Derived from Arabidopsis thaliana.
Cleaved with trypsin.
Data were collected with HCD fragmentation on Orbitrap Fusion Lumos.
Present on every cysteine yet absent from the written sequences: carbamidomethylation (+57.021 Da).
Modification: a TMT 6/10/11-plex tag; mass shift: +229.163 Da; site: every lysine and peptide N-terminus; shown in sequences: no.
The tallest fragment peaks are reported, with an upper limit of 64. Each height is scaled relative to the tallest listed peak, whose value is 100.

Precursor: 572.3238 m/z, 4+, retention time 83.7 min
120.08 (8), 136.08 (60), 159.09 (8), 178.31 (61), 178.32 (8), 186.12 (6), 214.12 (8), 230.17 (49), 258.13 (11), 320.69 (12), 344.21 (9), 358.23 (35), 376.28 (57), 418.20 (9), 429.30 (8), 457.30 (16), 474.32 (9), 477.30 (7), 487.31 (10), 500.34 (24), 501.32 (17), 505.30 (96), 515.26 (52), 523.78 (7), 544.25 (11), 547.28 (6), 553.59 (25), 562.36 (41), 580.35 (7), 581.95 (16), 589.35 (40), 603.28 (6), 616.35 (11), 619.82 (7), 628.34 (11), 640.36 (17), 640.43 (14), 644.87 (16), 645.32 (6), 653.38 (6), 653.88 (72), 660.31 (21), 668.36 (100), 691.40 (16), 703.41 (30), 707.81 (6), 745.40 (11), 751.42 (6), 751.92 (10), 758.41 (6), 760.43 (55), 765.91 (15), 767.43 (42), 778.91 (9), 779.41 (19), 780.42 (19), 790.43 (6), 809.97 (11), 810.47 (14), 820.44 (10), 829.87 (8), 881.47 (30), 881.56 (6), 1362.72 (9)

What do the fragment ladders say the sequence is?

The precursor has m/z 572.3238 and charge 4+, which gives a neutral mass of 2285.266 Da.

From the C-terminus, the y series, with water plus one proton (19.018) as its origin:
y1 376.28: +357.26 = K(+229.16)
y2 562.36: +186.08 = W
y3 691.40: +129.04 = E
y4 820.44: +129.04 = E
End of the y ladder to MH+: 1465.83 = residues not identified by this step

b series from the N-terminal end, starting value H+ (1.007):
b1 358.23: +357.22 = Q with the terminal +229.16
b2 505.30: +147.07 = F
b3 668.36: +163.06 = Y
b4 767.43: +99.07 = V
b5 881.47: +114.04 = N

Given the precursor mass, the b ion at 881.47 and the y ion at 820.44 break bonds that are 585.37 apart: residues not identified by this step

These steps get as far as QFYVN[585.37 Da]EEWK, leaving the gaps open.

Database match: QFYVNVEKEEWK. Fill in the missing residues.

Gap 585.37 -> VEK(+229.16) (585.369)
Peptide mass: 2285.266 Da (calculated).

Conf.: 99%
Peaks accounted for: 120.08 = imm F, 136.08 = imm Y, 159.09 = imm W, 186.12 = int VN-CO, 214.12 = int VN, 230.17 = cleaved tag, 358.23 = b1, 376.28 = y1, 477.30 = a2, 487.31 = int EK, 505.30 = b2, 562.36 = y2, 580.35 = y5-H2O++, 589.35 = y5++, 616.35 = int EKE, 640.36 = a3, 644.87 = y6-H2O++, 653.88 = y6++, 668.36 = b3, 691.40 = y3, 703.41 = y7++, 745.40 = int EKEE, 751.42 = y8-H2O++, 751.92 = y8-NH3++, 760.43 = y8++, 767.43 = b4, 809.97 = y9++, 810.47 = y9++ M+1, 820.44 = y4, 881.47 = b5